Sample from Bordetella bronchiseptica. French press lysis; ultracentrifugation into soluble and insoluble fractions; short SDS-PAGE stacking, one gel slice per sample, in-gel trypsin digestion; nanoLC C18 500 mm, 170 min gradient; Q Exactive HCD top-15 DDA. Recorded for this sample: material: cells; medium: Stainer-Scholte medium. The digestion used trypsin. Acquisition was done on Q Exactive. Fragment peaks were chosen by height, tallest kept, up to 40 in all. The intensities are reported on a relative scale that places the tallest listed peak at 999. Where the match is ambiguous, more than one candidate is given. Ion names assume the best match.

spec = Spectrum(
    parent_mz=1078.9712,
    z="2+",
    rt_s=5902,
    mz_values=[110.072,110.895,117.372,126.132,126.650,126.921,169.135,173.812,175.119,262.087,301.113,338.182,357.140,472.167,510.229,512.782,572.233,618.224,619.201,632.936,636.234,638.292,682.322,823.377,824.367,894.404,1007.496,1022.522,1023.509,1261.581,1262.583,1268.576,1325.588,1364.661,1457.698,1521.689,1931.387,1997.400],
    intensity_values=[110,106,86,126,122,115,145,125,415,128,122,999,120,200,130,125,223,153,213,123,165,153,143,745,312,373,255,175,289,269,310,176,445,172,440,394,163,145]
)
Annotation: 175.119 = y1, 262.087 = NM(ox) internal, 301.113 = QGD internal, 338.182 = y2, 357.140 = b4-H2O, 472.167 = b5-NH3, 510.229 = y4, 572.233 = b6-CH4SO, 618.224 = b6-H2O, 619.201 = b6-NH3, 636.234 = b6, 638.292 = y5, 823.377 = y7, 894.404 = y8, 1007.496 = y9, 1268.576 = y11, 1325.588 = y12, 1521.689 = y14
Interpretation: TGTDNM(ox)PVGNM(ox)LAGQQGDYR
How sure: secure, 99%
PTMs: oxidation on M6 and oxidation on M11
Calculated monoisotopic mass: 2155.9263 Da
Explained intensity: 60%
Cleavages seen: 10 of 19
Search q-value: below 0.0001
Source protein: Cell division protein FtsZ (ftsZ, A0ABR4RDJ6)
Taxon: Bordetella bronchiseptica
Observed mass: 2155.928 Da